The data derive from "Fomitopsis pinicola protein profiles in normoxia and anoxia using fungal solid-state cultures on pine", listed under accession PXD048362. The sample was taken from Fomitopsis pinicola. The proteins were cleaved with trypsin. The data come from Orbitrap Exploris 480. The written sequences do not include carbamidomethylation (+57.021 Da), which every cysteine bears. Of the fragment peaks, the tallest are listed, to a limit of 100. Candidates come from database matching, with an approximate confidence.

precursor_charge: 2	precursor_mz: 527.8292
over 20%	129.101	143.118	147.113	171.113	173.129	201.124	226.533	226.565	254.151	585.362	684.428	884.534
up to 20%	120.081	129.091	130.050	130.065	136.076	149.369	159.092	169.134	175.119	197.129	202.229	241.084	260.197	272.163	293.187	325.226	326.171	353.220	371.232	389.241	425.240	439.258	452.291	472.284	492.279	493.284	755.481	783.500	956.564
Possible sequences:
1. GLTVVPVELK (prob. 99%)
Elemental formula: C49H87N11O14
Calculated mass: 1053.6434 Da
Precursor error: +0.4 ppm
Bonds covered: 7 of 9
Protein: Importin N-terminal domain-containing protein (FOMPIDRAFT_1037743, S8E389)
Residues: 86-95
Stretches of unproven order: G1-L2, P6-V7
Ions assigned: 585.362 -> y5, 143.118 -> a2, 171.113 -> b2, 684.428 -> y6, 129.101 -> y1-H2O, 201.124 -> internal-TV, 884.534 -> y8, 173.129 -> internal-TV-CO, 254.151 -> b3-H2O, 147.113 -> y1, 326.171 -> internal-PVE, 371.232 -> b4, 272.163 -> b3, 169.134 -> internal-VP-CO, 353.220 -> b4-H2O, 425.240 -> internal-VPVE, 260.197 -> y2, 439.258 -> internal-PVEL, 783.500 -> y7, 389.241 -> y3, 197.129 -> internal-VP, 293.187 -> y5 2+, 452.291 -> b5-H2O